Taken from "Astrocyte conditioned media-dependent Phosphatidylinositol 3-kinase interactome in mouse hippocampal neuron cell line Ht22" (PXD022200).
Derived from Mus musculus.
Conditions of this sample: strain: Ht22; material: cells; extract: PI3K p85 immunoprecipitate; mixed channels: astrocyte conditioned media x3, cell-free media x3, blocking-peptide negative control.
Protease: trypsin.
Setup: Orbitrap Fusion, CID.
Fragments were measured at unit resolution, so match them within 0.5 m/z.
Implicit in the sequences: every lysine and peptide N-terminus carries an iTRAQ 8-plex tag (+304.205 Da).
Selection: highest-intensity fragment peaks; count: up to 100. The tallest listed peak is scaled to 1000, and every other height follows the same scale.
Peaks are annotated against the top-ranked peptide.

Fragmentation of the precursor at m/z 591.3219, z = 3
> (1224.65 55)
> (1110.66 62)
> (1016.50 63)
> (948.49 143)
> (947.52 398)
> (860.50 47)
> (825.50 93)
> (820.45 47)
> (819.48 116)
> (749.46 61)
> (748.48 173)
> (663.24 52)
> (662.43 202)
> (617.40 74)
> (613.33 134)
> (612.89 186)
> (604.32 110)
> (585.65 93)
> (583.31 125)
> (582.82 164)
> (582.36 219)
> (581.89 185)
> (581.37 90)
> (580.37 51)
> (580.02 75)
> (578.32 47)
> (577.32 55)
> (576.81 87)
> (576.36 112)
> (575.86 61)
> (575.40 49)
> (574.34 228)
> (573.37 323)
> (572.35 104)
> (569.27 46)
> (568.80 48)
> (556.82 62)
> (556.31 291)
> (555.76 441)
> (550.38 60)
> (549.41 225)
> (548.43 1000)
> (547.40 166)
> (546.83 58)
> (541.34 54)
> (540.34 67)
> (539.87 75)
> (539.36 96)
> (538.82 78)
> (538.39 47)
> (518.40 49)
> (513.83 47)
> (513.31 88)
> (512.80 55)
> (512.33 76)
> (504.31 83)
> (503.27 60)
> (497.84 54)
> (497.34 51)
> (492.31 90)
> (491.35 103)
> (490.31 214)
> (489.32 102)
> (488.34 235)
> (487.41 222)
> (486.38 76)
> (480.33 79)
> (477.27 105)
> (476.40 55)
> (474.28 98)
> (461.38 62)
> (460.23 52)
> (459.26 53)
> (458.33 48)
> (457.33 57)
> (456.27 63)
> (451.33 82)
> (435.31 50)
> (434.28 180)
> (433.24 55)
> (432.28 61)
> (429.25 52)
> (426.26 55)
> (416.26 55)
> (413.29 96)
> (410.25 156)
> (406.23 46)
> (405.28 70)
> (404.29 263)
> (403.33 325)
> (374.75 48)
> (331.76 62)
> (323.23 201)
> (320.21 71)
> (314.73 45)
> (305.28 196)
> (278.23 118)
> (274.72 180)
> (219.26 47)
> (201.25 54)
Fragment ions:
y2 2+ or b2 2+ 274.72
y3 2+ 331.76
b5 2+ 410.25
y4 2+ 413.29
y1 451.33
b6 2+ 474.28
y5 2+ 477.27
y6 2+ 512.80
y2 548.43
y2 isotope 549.41
b7 2+ 555.76
p-H2O 3+ 585.65
y8 2+ or b8 2+ 612.89
b3-H2O 617.40
y3 662.43
y3 isotope 663.24
b4 748.48
b4 isotope 749.46
b5 819.48
b5 isotope 820.45
y4 825.50
b6 947.52
b6 isotope 948.49
b7 1110.66
Proposed peptide: NESLAQYNPK (90%)
Formula: C64[13C]14H126N20[15N]2O24
Calculated mass: 1770.9726 Da
Precursor mass error: -16.2 ppm
Intensity explained: 36%
Cleavages seen: 6 of 9
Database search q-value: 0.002
Stretches of unproven order: N1-L4